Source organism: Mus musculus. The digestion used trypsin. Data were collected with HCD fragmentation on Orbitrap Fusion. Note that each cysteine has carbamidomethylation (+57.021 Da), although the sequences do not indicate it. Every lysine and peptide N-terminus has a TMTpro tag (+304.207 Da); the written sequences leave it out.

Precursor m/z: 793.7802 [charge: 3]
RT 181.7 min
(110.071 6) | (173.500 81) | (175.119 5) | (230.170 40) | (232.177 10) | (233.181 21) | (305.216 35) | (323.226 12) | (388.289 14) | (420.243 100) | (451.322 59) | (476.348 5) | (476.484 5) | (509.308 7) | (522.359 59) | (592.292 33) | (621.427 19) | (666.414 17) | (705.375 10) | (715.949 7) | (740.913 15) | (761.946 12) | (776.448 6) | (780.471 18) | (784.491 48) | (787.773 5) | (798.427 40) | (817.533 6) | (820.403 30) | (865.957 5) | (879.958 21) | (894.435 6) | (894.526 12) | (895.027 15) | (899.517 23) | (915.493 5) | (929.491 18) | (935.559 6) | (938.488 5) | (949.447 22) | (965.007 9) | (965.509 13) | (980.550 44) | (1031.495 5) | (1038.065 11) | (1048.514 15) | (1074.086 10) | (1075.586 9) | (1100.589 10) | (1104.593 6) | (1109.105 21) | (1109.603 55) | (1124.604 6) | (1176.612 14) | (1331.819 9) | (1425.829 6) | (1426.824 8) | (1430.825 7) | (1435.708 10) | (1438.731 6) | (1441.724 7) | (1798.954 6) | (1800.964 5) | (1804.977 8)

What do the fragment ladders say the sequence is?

The precursor ion (m/z 793.7802, charge 3+) has a neutral mass of 2378.319 Da.

y ions, from the C-terminus, starting at water plus a proton (19.018):
y1 451.322: +432.304 = K(+304.21)
y2 522.359: +71.037 = A
y3 621.427: +99.068 = V
y4 784.491: +163.064 = Y
y5 899.517: +115.026 = D
y6 1331.819: +432.302 = K(+304.21)
Whole peptide (MH+) minus the last y ion: 1047.51 = a gap (residues unknown)

b ions read from the N-terminal end; the starting point is a proton (1.007):
b1 420.243: +419.236 = perhaps D, after taking off the terminal +304.21
b3 592.292: +172.049 = a gap (could be D + G, in either order)
b4 705.375: +113.083 = L/I
b5 820.403: +115.028 = D
b6 949.447: +129.044 = E
b7 1048.514: +99.067 = V

What the steps support is [419.236][172.049]LDEVKDYVAK; they leave the rest open. Any L could be I.

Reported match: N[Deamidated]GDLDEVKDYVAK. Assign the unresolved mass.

Gap 419.236 -> [TMTpro]-N[Deamidated] (419.234)
Gap 172.049 -> GD (172.048)
Total: 2378.315 Da calculated, 2378.319 Da from the precursor.

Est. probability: 0.99
Marked peaks: 451.322 -> y1; 522.359 -> y2; 621.427 -> y3; 784.491 -> y4; 899.517 -> y5; 1331.819 -> y6; 666.414 -> y6²⁺; 715.949 -> y7²⁺; 780.471 -> y8²⁺; 894.526 -> y10²⁺; 980.550 -> y12²⁺; 420.243 -> b1; 592.292 -> b3; 705.375 -> b4; 820.403 -> b5; 949.447 -> b6; 1048.514 -> b7; 740.913 -> b8²⁺; 798.427 -> b9²⁺; 879.958 -> b10²⁺; 929.491 -> b11²⁺; 965.007 -> b12²⁺; 1031.495 -> b7-NH3; 787.773 -> p-H2O³⁺; 776.448 -> int(DEVK); 305.216 -> cleaved tag; 895.027 -> y10²⁺ 13C; 965.509 -> b12²⁺ 13C